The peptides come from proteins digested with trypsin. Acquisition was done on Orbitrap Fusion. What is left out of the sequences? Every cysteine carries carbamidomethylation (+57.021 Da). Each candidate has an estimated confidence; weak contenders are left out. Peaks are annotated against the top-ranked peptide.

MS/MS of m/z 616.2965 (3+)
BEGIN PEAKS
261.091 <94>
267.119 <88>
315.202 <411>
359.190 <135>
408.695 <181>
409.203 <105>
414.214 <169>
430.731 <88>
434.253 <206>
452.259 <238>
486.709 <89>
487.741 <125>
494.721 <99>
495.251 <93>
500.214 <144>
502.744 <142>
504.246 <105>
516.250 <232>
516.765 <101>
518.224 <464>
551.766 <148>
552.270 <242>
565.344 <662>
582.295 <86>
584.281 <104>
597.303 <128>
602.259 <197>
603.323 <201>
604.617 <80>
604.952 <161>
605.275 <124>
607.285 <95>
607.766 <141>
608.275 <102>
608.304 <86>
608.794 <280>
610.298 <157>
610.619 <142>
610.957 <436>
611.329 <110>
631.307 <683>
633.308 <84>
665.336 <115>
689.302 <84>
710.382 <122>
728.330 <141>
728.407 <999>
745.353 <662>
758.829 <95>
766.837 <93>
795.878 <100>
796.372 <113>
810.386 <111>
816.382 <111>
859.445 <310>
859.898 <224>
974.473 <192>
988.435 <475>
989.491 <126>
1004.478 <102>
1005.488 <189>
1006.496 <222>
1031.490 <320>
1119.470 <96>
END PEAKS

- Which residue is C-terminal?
  Lysine (K).

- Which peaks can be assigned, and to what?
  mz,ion
261.091,int. EM
315.202,y_3
408.695,b_7 2+
414.214,int. YLH
452.259,y_4
487.741,y_8 2+
494.721,b_9 2+
500.214,b_4-H2O
516.250,y_9 2+
518.224,b_4
551.766,y_10 2+
565.344,y_5
608.794,y_11 2+
610.298,precursor-H2O 3+
610.619,precursor-NH3 3+
631.307,b_5
665.336,y_12 2+
689.302,b_12-H2O 2+
728.330,b_6-NH3
728.407,y_6
745.353,b_6
766.837,b_13 2+
816.382,b_7
859.445,y_7
859.898,y_15 2+
974.473,y_8
988.435,b_9
1031.490,y_9
1119.470,b_10

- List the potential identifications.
  KEMELNAGDMYLHPAK 99%

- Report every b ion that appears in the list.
  b4, b5, b6, b7, b9, b10 and b13.

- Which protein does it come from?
  3-hydroxyanthranilate 3,4-dioxygenase (nbaC, A0A444W2M7, Flavobacterium anhuiense), residues 77 to 92.

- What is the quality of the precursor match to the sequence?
  The theoretical m/z is 616.2991, which gives an error of -4.1 ppm.